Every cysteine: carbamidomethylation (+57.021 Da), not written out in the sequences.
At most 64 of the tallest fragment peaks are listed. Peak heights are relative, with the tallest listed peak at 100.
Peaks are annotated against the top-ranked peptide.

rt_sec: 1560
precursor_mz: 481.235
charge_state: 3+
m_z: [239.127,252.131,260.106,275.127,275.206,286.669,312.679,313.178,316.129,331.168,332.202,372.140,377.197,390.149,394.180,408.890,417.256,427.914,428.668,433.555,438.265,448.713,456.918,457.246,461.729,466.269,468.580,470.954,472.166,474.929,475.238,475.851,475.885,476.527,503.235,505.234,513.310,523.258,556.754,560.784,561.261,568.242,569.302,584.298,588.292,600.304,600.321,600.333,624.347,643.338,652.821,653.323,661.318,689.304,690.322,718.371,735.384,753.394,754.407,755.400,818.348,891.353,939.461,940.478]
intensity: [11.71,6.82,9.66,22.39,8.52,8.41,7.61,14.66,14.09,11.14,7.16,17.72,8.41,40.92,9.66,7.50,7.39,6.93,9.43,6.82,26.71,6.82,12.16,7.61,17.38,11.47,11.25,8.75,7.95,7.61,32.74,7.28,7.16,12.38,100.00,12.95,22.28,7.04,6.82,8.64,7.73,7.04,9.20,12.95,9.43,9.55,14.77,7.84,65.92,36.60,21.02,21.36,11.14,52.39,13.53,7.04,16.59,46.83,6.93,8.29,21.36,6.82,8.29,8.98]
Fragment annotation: {"y2+": 275.206, "y3+": 438.265, "y4+": 624.347, "y4++": 312.679, "y5+": 753.394, "y5++": 377.197, "y6+": 939.461, "y8++": 584.298, "y9++": 652.821, "b2+": 275.127, "b3+": 390.149, "b4+": 503.235, "b5+": 689.304, "b6+": 818.348, "y5-H2O+": 735.384, "y6-NH3++": 461.729, "b3-H2O+": 372.140, "a5+": 661.318, "precursor-H2O+++": 475.238, "internal WE": 316.129, "y9++ isotope": 653.323}
Shortlist: {"HHDIWEWYKK": "confident"}
Molecular formula: C70H92N18O16
Theoretical neutral mass: 1440.6939 Da
Intensity explained: 57%
Backbone bonds with an ion: 8 of 9
Observed mass: 1440.683 Da

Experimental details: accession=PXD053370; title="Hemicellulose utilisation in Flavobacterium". The sample analysed here came from Flavobacterium sp. F52. Recorded for this sample: material: whole cells; medium: minimal A medium with glucose. The proteins underwent trypsin digestion. The experiment used Orbitrap Fusion as its mass spectrometer.